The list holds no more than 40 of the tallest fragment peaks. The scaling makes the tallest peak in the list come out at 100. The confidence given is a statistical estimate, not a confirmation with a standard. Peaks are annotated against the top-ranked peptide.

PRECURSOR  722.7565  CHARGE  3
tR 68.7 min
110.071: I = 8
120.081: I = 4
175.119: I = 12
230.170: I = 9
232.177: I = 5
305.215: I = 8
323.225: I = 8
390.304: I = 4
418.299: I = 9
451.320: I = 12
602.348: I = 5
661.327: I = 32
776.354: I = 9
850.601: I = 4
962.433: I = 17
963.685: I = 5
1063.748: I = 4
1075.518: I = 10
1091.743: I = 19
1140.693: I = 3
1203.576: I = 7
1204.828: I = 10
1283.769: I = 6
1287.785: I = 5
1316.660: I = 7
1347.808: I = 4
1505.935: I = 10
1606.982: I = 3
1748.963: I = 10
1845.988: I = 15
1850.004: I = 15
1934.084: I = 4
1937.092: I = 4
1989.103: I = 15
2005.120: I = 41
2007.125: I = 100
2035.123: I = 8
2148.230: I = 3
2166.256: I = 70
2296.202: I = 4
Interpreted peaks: 2166.256 = precursor+, 661.327 = y6+, 1091.743 = b4+, 962.433 = y8+, 175.119 = y1+, 1204.828 = b5+, 1075.518 = y9+, 1748.963 = y12+, 1505.935 = b7+, 418.299 = b1+, 776.354 = y7+, 305.215 = tag ion, 1316.660 = y11+, 1203.576 = y10+, 963.685 = b3+, 850.601 = b2+, 1063.748 = a4+, 390.304 = a1+, 1606.982 = b8+
Top hit: [TMTpro]-IK[TMTpro]LQIWDTAGQER - 35% / [TMTpro]-IK[TMTpro]LQLWDTAGQER - 35% / [TMTpro]-IK[TMTpro]IQLWDTAGQER - 25%
The I/L forms fit the peaks equally well.

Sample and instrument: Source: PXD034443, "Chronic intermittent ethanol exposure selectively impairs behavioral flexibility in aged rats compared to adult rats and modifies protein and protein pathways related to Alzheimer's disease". The biological source of the sample is Rattus norvegicus. Conditions of this sample: material: hippocampus; time: aged (70 weeks old at start); tmt mix: ethanol gavage and water gavage rats; fraction: 18. The digestion used trypsin. The peptides were measured on Q Exactive HF.